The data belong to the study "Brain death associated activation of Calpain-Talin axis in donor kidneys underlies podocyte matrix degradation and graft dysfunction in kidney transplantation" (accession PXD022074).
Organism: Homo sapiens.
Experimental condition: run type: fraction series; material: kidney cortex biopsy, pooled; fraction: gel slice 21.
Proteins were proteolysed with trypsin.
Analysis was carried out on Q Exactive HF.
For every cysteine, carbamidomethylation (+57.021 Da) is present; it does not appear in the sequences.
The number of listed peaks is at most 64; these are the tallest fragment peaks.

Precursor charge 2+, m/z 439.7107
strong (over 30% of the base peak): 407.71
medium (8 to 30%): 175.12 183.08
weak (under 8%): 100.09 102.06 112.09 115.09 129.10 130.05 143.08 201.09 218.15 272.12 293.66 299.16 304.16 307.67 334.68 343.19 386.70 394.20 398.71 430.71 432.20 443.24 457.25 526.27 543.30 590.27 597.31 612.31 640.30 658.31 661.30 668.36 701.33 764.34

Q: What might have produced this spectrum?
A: [Acetyl]-SAAM[Oxidation]RER (0.99)

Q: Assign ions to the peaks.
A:
407.71 precursor-CH4SO^2
175.12 y1
183.08 b2-H2O
201.09 b2
640.30 b6-CH4SO
430.71 precursor-H2O^2
443.24 y3-NH3
112.09 imm(R-NH3)
590.27 y4-NH3
102.06 a1
304.16 y2
272.12 b3
130.05 b1
661.30 y5-NH3
543.30 y4-CH4SO

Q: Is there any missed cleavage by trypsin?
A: 1; cleavage was missed after R5.

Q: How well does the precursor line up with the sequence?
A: Calculated m/z 439.7111 implies an error of -0.9 ppm.

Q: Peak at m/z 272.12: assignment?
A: The m/z 272.12 peak is b3, meaning the first 3 residues (SAA), charge 1+.

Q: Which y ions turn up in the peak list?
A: y1 and y2.